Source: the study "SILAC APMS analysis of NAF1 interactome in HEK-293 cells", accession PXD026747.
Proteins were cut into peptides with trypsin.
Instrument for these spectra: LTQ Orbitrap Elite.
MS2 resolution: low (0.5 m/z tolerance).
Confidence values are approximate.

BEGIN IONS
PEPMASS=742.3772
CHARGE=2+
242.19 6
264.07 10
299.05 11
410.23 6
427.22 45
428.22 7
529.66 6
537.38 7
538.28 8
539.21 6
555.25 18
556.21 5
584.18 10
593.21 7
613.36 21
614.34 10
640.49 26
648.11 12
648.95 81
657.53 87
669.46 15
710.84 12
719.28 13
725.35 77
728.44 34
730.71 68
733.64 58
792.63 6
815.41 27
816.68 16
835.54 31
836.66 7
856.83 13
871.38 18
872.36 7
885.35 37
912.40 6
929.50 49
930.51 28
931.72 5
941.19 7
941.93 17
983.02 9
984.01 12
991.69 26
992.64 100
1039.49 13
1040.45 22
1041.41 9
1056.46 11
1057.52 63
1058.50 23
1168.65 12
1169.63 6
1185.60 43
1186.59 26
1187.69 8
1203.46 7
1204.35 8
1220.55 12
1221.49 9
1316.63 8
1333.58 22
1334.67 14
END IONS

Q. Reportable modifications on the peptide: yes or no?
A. Yes, the peptide bears a SILAC label on K12.

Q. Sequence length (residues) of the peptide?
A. Residue count: 12.

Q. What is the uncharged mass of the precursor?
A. (m/z − 1.00728) × 2 = 1482.740 Da.

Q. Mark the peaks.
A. 264.07 is y2 +LK[Label:2H(4)], 613.36 is y4 +WY, 728.44 is y5 +D, 815.41 is y6 +S, 929.50 is y7 +N, 1057.52 is y8 +Q, 1185.60 is y9 +Q, 593.21 is y9++, 657.53 is y10++ +Q, 299.05 is b3 +GLQ, 555.25 is b5 +QQ, 669.46 is b6 +N, 871.38 is b8 +SD, 1220.55 is b10 +WY, 1333.58 is b11 +L, 912.40 is y7-NH3, 1168.65 is y9-NH3, 537.38 is b5-H2O, 538.28 is b5-NH3, 1203.46 is b10-NH3, 1316.63 is b11-NH3, 427.22 is b4 or y3, 1039.49 is b9-H2O or y8-H2O, 1040.45 is b9-NH3 or y8-NH3, 733.64 is prec-H2O++, 556.21 is b5 13C, 614.34 is y4 13C, 872.36 is b8 13C, 930.51 is y7 13C, 1058.50 is y8 13C, 1169.63 is y9-NH3 13C, 1186.59 is y9 13C, 1221.49 is b10 13C, 1334.67 is b11 13C

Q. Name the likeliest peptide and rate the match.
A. {"GLQQQNSDWYLK[Label:2H(4)]": "99%"}

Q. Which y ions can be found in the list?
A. y2, y4, y5, y6, y7, y8, y9 and y10.